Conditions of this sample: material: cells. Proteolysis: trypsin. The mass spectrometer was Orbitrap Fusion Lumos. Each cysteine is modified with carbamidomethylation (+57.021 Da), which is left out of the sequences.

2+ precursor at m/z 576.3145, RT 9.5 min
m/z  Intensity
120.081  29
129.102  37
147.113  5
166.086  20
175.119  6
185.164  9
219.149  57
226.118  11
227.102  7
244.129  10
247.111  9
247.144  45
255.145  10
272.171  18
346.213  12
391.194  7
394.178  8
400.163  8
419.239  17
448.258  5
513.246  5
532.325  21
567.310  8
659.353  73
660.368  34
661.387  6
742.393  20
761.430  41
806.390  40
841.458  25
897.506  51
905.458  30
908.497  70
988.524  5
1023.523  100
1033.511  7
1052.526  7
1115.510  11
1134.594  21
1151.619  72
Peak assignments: 1023.523 y8, 1151.619 precursor, 908.497 y7, 761.430 y6, 120.081 F immonium, 532.325 y4, 272.171 y2, 419.239 y3, 226.118 b2-18, 244.129 b2, 255.145 y2-17, 567.310 precursor-18(2+), 227.102 b2-17, 391.194 b3, 175.119 y1
Interpretation: KDFTQLFPR
Estimated confidence: near certain
Modifications: none
Molecular formula: C54H82N14O14
Calculated monoisotopic mass: 1150.6135 Da
Precursor error: +0.8 ppm
Observed mass: 1150.614 Da
Order not fixed by the main ion series: T4-Q5